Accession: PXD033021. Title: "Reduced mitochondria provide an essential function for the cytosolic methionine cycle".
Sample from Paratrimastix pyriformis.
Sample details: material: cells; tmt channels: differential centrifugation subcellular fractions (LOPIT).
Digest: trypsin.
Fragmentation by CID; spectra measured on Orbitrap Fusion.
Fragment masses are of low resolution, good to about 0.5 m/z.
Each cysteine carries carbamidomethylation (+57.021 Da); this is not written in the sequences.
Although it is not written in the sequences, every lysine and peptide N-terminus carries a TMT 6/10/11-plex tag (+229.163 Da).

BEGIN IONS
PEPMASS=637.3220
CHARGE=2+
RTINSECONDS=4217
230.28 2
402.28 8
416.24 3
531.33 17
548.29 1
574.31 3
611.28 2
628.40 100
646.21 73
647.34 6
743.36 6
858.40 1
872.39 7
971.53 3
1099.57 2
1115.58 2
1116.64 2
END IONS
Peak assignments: 402.28 y3 +VQR | 858.40 y7 | 416.24 b1 +W | 646.21 b3 +DD | 872.39 b5 +PE | 971.53 b6 +V | 1099.57 b7 +Q | 611.28 y5-NH3 | 531.33 b2 or y4 | 647.34 b3 isotope
Suggested sequence: WDDPEVQR [very high]
PTMs: only the fixed ones; Molecular formula: C53[13C]4H85N14[15N]O18; Calculated mass: 1272.6302 Da; Share of listed intensity explained: 51%; Source protein: Luminal-binding protein 4 (PAPYR_3039, A0ABQ8UTB7); Position in protein: 209-216; Organism: Paratrimastix pyriformis